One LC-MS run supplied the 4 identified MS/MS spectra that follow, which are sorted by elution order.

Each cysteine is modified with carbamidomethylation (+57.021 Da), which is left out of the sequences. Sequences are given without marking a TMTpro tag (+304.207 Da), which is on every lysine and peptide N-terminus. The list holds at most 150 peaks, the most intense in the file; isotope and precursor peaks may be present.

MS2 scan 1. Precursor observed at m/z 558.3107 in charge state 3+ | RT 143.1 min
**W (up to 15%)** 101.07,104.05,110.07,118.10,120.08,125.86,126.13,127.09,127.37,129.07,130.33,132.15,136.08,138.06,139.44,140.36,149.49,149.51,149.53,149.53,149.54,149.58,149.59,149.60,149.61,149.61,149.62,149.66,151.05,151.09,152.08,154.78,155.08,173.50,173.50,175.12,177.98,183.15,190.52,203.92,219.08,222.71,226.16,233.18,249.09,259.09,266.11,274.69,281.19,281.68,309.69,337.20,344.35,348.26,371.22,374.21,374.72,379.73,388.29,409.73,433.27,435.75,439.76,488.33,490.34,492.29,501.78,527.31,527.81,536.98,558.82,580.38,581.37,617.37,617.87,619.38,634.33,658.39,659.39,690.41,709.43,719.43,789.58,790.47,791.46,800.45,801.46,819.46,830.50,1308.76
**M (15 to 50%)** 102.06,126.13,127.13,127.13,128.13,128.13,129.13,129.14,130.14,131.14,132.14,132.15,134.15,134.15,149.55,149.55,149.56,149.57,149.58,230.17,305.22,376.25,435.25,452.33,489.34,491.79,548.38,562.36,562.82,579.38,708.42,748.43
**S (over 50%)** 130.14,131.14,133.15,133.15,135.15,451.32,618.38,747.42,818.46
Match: ALEEAM[Oxidation]EQK - very strong
Assigned peaks:
- y1, 451.32
- b4, 747.42
- reporter, 135.15
- reporter, 133.15
- reporter, 133.15
- b3, 618.38
- reporter, 130.14
- reporter, 131.14
- b5, 818.46
- reporter, 128.13
- b2, 489.34
- reporter, 132.14
- reporter, 128.13
- reporter, 134.15
- reporter, 134.15
- reporter, 129.13
- b1, 376.25
- reporter, 127.13
- reporter, 130.14
- y2, 579.38
- reporter, 131.14
- reporter, 127.13
- y3, 708.42
- imm E, 102.06
- reporter, 126.13
- reporter, 132.15
- b4 isotope, 748.43
- cleaved tag, 305.22
- y2-NH3, 562.36
- reporter, 129.14
- y1 isotope, 452.33
- b2 isotope, 490.34
- b5-H2O, 800.45
- b5 isotope, 819.46
- a4, 719.43
- y4-CH4SO, 791.46
- precursor-CH4SO^3, 536.98
- y3-H2O, 690.41
- y3 isotope, 709.43
- int. EE, 259.09
- imm M, 104.05
- a5, 790.47
- b3 isotope, 619.38
- y2-NH3^2, 281.68
- a1, 348.26
- b5-H2O isotope, 801.46
- imm Q, 101.07
- y2 isotope, 580.38
- y1^2, 226.16
- reporter, 132.15
- int. AM[Oxidation], 219.08
- reporter, 126.13

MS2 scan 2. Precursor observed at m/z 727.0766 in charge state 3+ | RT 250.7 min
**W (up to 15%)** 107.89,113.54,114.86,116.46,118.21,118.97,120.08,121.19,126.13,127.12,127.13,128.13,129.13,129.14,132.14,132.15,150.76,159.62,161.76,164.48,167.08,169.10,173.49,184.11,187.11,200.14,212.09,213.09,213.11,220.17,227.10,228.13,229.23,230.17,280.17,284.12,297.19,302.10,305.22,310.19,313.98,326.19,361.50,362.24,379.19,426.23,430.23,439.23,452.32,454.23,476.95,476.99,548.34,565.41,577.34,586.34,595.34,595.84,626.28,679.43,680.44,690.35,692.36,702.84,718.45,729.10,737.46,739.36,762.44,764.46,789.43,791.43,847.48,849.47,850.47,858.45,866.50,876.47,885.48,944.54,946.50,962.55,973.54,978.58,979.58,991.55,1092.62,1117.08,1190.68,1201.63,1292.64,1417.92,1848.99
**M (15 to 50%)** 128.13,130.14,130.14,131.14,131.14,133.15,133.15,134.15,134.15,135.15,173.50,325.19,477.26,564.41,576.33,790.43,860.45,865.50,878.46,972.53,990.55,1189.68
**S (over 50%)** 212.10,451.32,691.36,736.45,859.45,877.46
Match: GDVDVSIPNIEGDLK - very strong
Assigned peaks:
- b4, 691.36
- b6-H2O, 859.45
- int. PN, 212.10
- b6, 877.46
- y4, 736.45
- y1, 451.32
- y5, 865.50
- y2, 564.41
- b5, 790.43
- y8, 1189.68
- b7-H2O, 972.53
- reporter, 135.15
- b2, 477.26
- int. IPN, 325.19
- b7, 990.55
- reporter, 133.15
- b6-H2O isotope, 860.45
- reporter, 130.14
- b6 isotope, 878.46
- reporter, 133.15
- b3, 576.33
- reporter, 131.14
- reporter, 134.15
- reporter, 128.13
- reporter, 131.14
- reporter, 130.14
- reporter, 134.15
- reporter, 127.13
- reporter, 128.13
- reporter, 132.14
- b4 isotope, 692.36
- y3, 679.43
- y5 isotope, 866.50
- reporter, 129.13
- b7-H2O isotope, 973.54
- int. PN-CO, 184.11
- int. PNIE, 454.23
- y8^2, 595.34
- y8 isotope, 1190.68
- reporter, 127.12
- y4 isotope, 737.46
- a7, 962.55
- int. NI-CO, 200.14
- y6, 978.58
- b7 isotope, 991.55
- reporter, 132.15
- int. PNIEGD, 626.28
- a6, 849.47
- y5-H2O, 847.48
- cleaved tag, 305.22
- y7, 1092.62
- int. PN isotope, 213.11
- reporter, 126.13
- y8^2 isotope, 595.84
- reporter, 129.14
- b5 isotope, 791.43
- y1 isotope, 452.32
- int. VS-H2O, 169.10
- int. NI, 228.13
- y2 isotope, 565.41
- b1, 362.24
- a3, 548.34
- y6 isotope, 979.58
- y3 isotope, 680.44
- a6 isotope, 850.47
- b9, 1201.63
- int. VS, 187.11
- y8-H2O^2, 586.34
- int. IPN isotope, 326.19
- b3 isotope, 577.34
- int. EGD, 302.10

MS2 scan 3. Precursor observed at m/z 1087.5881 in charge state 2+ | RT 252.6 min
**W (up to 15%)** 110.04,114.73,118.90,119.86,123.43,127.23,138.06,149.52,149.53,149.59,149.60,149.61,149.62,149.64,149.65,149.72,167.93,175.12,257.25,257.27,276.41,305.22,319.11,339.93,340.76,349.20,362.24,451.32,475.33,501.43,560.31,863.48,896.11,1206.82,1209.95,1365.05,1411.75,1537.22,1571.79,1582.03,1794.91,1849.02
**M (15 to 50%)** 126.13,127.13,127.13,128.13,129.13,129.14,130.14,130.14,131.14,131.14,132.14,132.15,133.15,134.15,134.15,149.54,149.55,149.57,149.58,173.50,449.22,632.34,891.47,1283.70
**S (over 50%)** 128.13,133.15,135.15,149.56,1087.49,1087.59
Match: GLQCGAPLNLVDLAGSER - strong
Assigned peaks:
- precursor^2, 1087.59
- reporter, 133.15
- reporter, 135.15
- reporter, 128.13
- reporter, 133.15
- reporter, 128.13
- reporter, 131.14
- y6, 632.34
- reporter, 134.15
- y12, 1283.70
- b6, 891.47
- reporter, 130.14
- reporter, 134.15
- reporter, 132.14
- reporter, 127.13
- reporter, 131.14
- reporter, 130.14
- reporter, 132.15
- reporter, 129.13
- reporter, 129.14
- reporter, 127.13
- reporter, 126.13
- y15, 1571.79
- b1, 362.24
- cleaved tag, 305.22
- y14, 1411.75
- y1, 175.12
- y17-H2O, 1794.91
- b2, 475.33
- a6, 863.48

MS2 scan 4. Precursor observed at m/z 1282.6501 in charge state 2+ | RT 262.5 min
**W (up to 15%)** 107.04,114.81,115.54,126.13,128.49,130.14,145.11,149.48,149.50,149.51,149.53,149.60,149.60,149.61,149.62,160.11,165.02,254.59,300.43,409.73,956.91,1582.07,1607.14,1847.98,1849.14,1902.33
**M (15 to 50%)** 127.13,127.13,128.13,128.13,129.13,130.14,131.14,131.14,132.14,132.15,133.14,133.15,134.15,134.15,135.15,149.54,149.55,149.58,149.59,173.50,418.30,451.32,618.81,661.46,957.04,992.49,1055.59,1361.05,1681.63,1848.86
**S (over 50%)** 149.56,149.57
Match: LASGEDDPFASDFSCPIK - strong
Assigned peaks:
- reporter, 135.15
- y3, 661.46
- b7, 992.49
- reporter, 132.14
- reporter, 133.15
- reporter, 128.13
- b1, 418.30
- y1, 451.32
- reporter, 130.14
- reporter, 128.13
- reporter, 133.14
- reporter, 134.15
- reporter, 131.14
- reporter, 134.15
- reporter, 132.15
- reporter, 131.14
- reporter, 129.13
- reporter, 127.13
- reporter, 127.13
- y6, 1055.59
- reporter, 130.14
- reporter, 126.13

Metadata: The sample comes from Mus musculus. Cleavage enzyme: trypsin. Instrument: Orbitrap Fusion; fragmentation: HCD.